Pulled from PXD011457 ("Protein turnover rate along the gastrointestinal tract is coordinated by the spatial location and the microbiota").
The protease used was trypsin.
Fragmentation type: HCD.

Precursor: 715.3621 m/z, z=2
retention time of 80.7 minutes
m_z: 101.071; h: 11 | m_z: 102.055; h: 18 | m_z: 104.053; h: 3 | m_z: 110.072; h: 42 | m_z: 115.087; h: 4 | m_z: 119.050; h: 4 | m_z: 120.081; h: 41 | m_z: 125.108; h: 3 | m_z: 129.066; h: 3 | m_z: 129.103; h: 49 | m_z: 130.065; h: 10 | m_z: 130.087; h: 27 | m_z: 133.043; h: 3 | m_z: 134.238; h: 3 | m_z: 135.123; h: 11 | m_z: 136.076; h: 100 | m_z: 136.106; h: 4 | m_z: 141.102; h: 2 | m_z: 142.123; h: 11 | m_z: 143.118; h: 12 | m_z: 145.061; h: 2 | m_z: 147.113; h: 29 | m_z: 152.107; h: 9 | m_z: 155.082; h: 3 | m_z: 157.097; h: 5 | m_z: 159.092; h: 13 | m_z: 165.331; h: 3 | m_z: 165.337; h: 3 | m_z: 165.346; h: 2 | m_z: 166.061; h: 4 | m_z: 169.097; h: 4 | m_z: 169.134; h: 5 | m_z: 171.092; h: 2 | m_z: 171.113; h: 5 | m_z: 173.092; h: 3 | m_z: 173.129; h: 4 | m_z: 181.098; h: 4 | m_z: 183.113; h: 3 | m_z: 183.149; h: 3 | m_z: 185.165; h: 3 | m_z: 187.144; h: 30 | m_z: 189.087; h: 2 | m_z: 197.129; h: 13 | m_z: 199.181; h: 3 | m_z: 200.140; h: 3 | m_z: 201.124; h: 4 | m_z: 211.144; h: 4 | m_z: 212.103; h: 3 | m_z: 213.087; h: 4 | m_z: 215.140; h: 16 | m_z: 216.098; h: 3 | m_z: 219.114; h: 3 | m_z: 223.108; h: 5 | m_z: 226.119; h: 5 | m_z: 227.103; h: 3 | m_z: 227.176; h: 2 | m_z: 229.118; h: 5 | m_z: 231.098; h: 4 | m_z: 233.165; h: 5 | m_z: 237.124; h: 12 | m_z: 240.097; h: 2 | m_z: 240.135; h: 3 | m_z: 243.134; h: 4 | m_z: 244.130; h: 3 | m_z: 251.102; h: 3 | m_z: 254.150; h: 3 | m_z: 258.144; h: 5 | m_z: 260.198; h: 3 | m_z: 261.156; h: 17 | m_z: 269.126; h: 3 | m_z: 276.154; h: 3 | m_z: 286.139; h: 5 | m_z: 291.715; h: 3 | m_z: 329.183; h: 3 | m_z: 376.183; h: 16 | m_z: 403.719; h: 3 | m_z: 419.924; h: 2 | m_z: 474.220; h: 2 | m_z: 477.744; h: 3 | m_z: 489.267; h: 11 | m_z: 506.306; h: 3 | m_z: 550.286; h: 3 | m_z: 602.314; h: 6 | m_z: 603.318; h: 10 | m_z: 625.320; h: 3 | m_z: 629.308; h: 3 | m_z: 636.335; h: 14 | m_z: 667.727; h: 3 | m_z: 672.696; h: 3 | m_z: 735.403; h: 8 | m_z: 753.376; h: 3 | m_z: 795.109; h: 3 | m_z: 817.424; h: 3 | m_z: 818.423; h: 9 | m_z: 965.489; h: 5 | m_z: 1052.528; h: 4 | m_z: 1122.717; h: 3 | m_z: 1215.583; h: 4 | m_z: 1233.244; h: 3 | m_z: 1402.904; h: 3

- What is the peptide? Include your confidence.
  1) LTYSTEVFLDGGK, 99%

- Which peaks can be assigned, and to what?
  102.055 → imm E
120.081 → imm F
129.103 → y1-H2O
130.087 → y1-NH3
136.076 → imm Y
147.113 → y1
187.144 → a2
189.087 → int ST
197.129 → b2-H2O
201.124 → int EV-CO
213.087 → int TE-H2O
215.140 → b2
223.108 → int YS-CO
229.118 → int EV
231.098 → int TE
244.130 → y3-NH3
251.102 → int YS
261.156 → y3
286.139 → int LDG
376.183 → y4
489.267 → y5
636.335 → y6
735.403 → y7
965.489 → y9
1052.528 → y10
1215.583 → y11

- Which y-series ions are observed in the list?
  y1, y3, y4, y5, y6, y7, y9, y10 and y11.

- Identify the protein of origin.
  Microsomal triglyceride transfer protein large subunit (Mttp, O08601), residues 36 to 48.

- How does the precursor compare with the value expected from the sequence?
  m/z (calc) = 715.3641; error = -2.8 ppm.